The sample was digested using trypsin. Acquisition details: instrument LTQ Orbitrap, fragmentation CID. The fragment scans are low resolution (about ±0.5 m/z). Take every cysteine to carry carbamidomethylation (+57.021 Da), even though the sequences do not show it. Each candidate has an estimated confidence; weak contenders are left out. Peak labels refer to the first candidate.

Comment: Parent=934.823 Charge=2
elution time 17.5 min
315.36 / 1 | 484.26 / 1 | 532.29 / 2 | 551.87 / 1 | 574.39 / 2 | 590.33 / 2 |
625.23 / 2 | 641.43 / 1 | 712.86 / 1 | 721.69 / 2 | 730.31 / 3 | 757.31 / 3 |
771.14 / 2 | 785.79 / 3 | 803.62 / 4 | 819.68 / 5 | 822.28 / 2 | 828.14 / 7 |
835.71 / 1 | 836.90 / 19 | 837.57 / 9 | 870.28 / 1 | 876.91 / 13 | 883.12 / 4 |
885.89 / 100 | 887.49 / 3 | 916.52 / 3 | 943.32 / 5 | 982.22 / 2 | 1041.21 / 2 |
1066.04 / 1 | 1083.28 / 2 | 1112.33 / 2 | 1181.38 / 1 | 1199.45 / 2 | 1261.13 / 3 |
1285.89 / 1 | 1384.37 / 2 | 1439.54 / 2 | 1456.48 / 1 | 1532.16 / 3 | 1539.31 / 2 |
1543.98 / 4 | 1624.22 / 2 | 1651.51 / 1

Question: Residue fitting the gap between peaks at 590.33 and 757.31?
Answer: Subtraction gives 166.98, which matches the residue mass of serine (S) with phosphorylation (167.00).

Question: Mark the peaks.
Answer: y5 at 590.33; y7-H3PO4 at 730.31; y6 at 757.31; b8-H3PO4 at 771.14; y15-H3PO4++ at 785.79; p-H3PO4++ at 885.89; y9-H2O at 982.22; b10 at 1041.21; b12-H3PO4 at 1181.38; b12-H2O at 1261.13; y13-H3PO4 at 1384.37

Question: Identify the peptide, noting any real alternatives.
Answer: AEEGGES(ph)EGDAS(ph)EKDAK - 99%

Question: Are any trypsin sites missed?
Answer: 1, after K14.